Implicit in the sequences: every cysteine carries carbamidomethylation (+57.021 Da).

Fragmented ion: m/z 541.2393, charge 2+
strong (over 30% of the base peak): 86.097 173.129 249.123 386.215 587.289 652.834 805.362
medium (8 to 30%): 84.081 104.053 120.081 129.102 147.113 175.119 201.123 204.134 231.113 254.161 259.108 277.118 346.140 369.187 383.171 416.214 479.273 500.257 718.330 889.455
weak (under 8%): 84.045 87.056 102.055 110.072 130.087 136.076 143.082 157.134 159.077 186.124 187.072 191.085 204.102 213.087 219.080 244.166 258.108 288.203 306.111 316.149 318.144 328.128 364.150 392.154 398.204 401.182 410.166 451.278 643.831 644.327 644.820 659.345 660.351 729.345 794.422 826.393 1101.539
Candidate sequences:
1. EFSMSNPNR (confidence 99%)
Formula: C44H68N14O16S
Neutral mass: 1080.464 Da
Annotation: y1+ at 175.119; y3+ at 386.215; y4+ at 500.257; y5+ at 587.289; y6+ at 718.330; y7+ at 805.362; b2+ at 277.118; b3+ at 364.150; y3-NH3+ at 369.187; b2-H2O+ at 259.108; b3-H2O+ at 346.140; a1+ at 102.055; a2+ at 249.123; int. SMS at 306.111; Imm-E-H2O at 84.045; Imm-N at 87.056; Imm-M at 104.053; Imm-F at 120.081
Probably co-isolated: SLDPRPQPPSEPDGK, charge 3, m/z 540.60; its peaks: y1+ at 147.113; b2+ at 201.123; y2+ at 204.134; b3+ at 316.149; y4+ at 416.214; y7+ at 729.345; y8+ at 826.393

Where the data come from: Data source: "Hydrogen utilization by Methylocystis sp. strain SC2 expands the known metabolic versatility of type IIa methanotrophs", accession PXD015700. Organism: Methylocystis hydrogenophila. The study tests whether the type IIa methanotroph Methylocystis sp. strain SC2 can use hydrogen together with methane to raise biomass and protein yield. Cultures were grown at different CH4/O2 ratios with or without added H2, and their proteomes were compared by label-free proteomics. Sample details: strain: SC2; material: cells. Protein cleavage by trypsin. Measured on Q Exactive.